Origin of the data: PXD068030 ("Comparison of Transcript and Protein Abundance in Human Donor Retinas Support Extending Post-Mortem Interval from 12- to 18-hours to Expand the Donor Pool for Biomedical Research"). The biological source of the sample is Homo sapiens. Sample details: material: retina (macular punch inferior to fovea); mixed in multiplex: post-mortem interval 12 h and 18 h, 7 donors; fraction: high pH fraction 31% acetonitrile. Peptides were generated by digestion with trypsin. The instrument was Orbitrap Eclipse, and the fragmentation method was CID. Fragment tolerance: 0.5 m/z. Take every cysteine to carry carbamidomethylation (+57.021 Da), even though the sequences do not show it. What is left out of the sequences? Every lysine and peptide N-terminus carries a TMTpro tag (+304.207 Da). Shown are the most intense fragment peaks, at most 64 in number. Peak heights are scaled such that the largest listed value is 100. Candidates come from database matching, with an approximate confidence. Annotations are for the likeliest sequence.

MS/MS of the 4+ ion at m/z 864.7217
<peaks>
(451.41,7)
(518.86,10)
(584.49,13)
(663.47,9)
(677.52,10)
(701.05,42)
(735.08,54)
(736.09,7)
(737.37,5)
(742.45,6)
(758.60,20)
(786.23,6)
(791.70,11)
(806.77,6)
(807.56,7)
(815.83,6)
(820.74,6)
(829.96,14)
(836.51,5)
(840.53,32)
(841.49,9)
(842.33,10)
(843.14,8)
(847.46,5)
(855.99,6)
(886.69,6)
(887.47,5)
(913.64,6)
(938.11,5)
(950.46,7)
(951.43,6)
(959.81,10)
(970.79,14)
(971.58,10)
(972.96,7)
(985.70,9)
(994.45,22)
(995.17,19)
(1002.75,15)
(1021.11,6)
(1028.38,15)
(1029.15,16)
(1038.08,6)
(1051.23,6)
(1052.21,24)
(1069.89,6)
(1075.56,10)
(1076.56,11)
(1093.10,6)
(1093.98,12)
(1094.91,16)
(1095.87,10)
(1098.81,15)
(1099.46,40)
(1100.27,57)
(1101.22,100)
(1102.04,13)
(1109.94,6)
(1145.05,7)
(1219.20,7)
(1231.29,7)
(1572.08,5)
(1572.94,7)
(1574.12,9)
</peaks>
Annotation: 451.41 is y(1), 840.53 is y(4), 701.05 is y(6) 2+, 758.60 is y(7) 2+, 994.45 is y(12) 2+, 663.47 is y(12) 3+, 1052.21 is y(13) 2+, 1145.05 is y(14) 2+, 737.37 is b(1), 518.86 is b(4) 2+, 584.49 is b(5) 2+, 677.52 is b(6) 2+, 735.08 is b(7) 2+, 913.64 is b(11) 2+, 970.79 is b(12) 2+, 1028.38 is b(13) 2+, 959.81 is b(17) 3+, 1002.75 is b(18) 3+, 950.46 is y(5)-H2O, 985.70 is y(12)-H2O 2+, 842.33 is b(9) 2+ or y(9)-H2O 2+, 841.49 is y(4) 13C
Suggested sequence: KLGEMWN(+0.98)NTAADDKQPYEK
Confidence: high
Runners-up: KLGEMWNN(+0.98)TAADDKQPYEK, very low
The peaks do not settle the modification site.
Molecular formula: C129[13C]28H247N29[15N]8O46S; Calculated monoisotopic mass: 3454.8549 Da; Error: +0.8 ppm; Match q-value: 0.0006; Protein's organism: Homo sapiens; Neutral mass: 3454.858 Da; Order not fixed by the main ion series: L2-E4, N8-A11, K14-Q15, P16-Y17